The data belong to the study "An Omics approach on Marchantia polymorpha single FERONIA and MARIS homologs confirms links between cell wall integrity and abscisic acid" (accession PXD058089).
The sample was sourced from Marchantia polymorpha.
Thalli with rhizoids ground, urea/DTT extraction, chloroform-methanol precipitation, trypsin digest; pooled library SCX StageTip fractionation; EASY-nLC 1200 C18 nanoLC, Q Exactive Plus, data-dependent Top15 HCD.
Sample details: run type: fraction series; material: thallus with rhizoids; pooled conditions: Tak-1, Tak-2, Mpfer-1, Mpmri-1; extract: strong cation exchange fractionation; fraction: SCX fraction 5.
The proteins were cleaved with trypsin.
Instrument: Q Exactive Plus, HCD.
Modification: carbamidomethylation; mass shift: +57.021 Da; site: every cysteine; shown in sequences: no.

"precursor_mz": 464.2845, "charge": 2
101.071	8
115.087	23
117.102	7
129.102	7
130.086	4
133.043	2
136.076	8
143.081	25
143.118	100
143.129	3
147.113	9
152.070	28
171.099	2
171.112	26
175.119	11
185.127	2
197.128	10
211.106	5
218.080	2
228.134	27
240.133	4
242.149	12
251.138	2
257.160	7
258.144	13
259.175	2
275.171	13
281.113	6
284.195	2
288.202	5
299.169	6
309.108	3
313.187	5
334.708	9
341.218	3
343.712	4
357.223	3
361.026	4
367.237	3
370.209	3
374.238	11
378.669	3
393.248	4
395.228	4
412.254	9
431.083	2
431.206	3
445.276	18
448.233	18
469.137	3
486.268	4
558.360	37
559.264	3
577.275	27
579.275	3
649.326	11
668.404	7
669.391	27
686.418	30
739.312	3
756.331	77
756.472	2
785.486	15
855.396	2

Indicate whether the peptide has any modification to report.
Nope.

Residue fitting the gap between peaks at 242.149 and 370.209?
Gap of 128.060 observed, consistent with residue mass 128.059 for glutamine (Q).

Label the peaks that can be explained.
[(147.113, "y1"), (275.171, "y2"), (374.238, "y3"), (445.276, "y4"), (558.360, "y5"), (686.418, "y6"), (343.712, "y6^2"), (785.486, "y7"), (393.248, "y7^2"), (143.081, "b2"), (242.149, "b3"), (370.209, "b4"), (129.102, "y1-H2O"), (130.086, "y1-NH3"), (257.160, "y2-H2O"), (258.144, "y2-NH3"), (669.391, "y6-NH3"), (115.087, "a2"), (284.195, "int. LAV"), (299.169, "int. AVQ"), (313.187, "int. QLA"), (341.218, "int. VQL"), (412.254, "int. AVQL"), (101.071, "Imm-Q")]

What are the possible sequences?
AAVQLAVQK
Reliability: near certain, 99%
Other contenders: none found

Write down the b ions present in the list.
b2, b3 and b4.

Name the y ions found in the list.
y1, y2, y3, y4, y5, y6 and y7.

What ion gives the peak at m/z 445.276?
m/z 445.276 is labelled y4, which refers to the last 4 residues (AVQK), charge 1+.